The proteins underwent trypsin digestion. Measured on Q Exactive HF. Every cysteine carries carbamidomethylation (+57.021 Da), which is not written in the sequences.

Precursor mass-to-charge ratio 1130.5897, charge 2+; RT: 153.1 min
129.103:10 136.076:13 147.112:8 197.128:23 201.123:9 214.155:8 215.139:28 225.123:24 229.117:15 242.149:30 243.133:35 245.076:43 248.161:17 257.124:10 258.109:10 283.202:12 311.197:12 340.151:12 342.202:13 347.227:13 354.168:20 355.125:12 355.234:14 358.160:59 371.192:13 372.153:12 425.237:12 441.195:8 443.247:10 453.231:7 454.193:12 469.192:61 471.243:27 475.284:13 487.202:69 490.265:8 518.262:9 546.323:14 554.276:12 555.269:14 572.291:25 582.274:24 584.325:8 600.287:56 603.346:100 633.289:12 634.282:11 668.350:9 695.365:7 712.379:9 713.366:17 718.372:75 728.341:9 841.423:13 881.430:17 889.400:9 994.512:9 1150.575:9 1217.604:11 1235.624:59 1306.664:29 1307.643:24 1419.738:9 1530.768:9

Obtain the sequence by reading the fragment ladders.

Precursor m/z 1130.5897 at 2+ works out to 2259.165 Da neutral mass.

y series | from C-terminus | start H2O + H+ (19.018):
y1 147.112: +128.094 = K
y2 248.161: +101.049 = T
y3 347.227: +99.066 = V
y4 475.284: +128.057 = Q
y5 546.323: +71.039 = A
y6 603.346: +57.023 = G
y7 718.372: +115.026 = perhaps D
y8 881.430: +163.058 = Y
y9 994.512: +113.082 = L/I
y(n) 1235.624: +241.112 = an unread stretch
y(n) 1306.664: +71.040 = A
y(n) 1419.738: +113.074 = L/I
What remains between the final y ion and the whole peptide (MH+)? 840.43 = an unread stretch

b series, N-terminal residue first, counted from a proton (1.007):
b2 243.133: +242.126 = a mass that would fit E + L/I, or K + N
b4 487.202: +244.069 = a mass that would fit D + E, or M(+15.99) + P
b5 600.287: +113.085 = L/I
b6 713.366: +113.079 = L/I
b7 841.423: +128.057 = Q

Together the steps give {242.126}{244.069}LLQLA{241.112}LY{115.026}GAQVTK, with each open stretch written as its mass. L stands for leucine or isoleucine, which have the same mass.

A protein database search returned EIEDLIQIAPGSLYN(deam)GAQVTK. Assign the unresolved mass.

242.126 = EI (calculated 242.127)
244.069 = ED (calculated 244.070)
241.112 = PGS (calculated 241.106)
115.026 = N(deam) (calculated 115.027)
The peptide's calculated mass is 2259.163 Da.

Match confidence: 98%
Peak identities: 129.103 -> y1-H2O | 136.076 -> immonium Y | 147.112 -> y1 | 201.123 -> int. SL | 214.155 -> int. IQ-CO | 215.139 -> a2 | 225.123 -> b2-H2O | 229.117 -> int. DL | 242.149 -> int. IQ | 243.133 -> b2 | 245.076 -> int. ED | 248.161 -> y2 | 257.124 -> int. GAQ | 340.151 -> int. IED-H2O | 342.202 -> int. DLI | 347.227 -> y3 | 354.168 -> b3-H2O | 355.234 -> int. LIQ | 358.160 -> int. IED | 372.153 -> int. N(deam)GAQ | 469.192 -> b4-H2O | 471.243 -> int. IEDL | 475.284 -> y4 | 487.202 -> b4 | 518.262 -> int. PGSLY | 546.323 -> y5 | 572.291 -> a5 | 582.274 -> b5-H2O | 600.287 -> b5 | 603.346 -> y6 | 633.289 -> int. PGSLYN(deam) | 695.365 -> b6-H2O | 713.366 -> b6 | 718.372 -> y7 | 841.423 -> b7 | 881.430 -> y8 | 994.512 -> y9 | 1217.604 -> y12-H2O | 1235.624 -> y12 | 1306.664 -> y13 | 1419.738 -> y14 | 1530.768 -> y15-NH3